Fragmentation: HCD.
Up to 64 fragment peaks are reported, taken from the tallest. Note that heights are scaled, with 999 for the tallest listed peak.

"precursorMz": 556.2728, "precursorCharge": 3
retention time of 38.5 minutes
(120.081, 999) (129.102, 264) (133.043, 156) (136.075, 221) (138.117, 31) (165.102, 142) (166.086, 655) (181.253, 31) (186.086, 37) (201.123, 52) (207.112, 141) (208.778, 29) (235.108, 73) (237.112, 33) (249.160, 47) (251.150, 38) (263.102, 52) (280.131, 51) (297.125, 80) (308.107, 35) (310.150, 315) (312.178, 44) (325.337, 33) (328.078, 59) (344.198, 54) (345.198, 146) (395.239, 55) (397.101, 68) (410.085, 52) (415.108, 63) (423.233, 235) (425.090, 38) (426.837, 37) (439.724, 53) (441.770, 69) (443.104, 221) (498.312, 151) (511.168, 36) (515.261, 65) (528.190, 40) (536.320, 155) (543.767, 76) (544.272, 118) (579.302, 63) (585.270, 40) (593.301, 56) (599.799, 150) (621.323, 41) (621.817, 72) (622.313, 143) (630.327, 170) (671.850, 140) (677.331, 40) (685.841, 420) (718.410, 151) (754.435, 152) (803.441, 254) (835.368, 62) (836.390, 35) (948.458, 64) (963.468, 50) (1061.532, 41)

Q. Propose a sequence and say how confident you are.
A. TAHLIGSPHDGVGQMF 99%

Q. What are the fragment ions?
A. y1 166.086, y2 297.125, b3 310.150, b4 423.233, b5 536.320, b10^2 515.261, b11^2 543.767, b12^2 593.301, b13^2 621.817, b14^2 685.841, b14-NH3^2 677.331, a4 395.239, internal-GQ 186.086, internal-HL 251.150, imm(F) 120.081

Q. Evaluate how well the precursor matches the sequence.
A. Computed m/z 556.2717, giving +1.9 ppm error.